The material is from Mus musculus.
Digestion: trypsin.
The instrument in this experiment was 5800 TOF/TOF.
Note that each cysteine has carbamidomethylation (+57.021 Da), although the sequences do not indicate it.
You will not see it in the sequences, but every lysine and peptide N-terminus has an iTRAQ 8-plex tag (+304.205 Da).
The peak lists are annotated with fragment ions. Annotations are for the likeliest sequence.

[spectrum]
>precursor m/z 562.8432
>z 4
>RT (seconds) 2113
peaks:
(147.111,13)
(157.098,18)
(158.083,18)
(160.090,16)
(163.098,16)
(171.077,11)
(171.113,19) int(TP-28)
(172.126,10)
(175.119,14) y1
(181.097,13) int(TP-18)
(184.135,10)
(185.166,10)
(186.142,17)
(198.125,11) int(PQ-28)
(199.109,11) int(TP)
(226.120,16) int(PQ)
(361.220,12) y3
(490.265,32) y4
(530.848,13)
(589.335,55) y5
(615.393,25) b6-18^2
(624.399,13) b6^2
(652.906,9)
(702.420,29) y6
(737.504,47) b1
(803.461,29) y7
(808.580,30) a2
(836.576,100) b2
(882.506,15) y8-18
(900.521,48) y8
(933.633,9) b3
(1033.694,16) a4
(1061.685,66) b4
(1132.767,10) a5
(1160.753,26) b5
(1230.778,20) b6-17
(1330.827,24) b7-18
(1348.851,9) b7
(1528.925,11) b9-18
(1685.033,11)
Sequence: KVPQVSTPTLVEVSR (confidence 0.99)
Mods: only the fixed ones | Chemical formula: C86[13C]14H174N26[15N]2O29 | Precursor mass error: +1.1 ppm | Intensity explained: 81% | Cleavages seen: 13 of 14 | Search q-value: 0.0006 | Observed mass: 2247.344 Da | Residues whose order the peaks leave open: V13-S14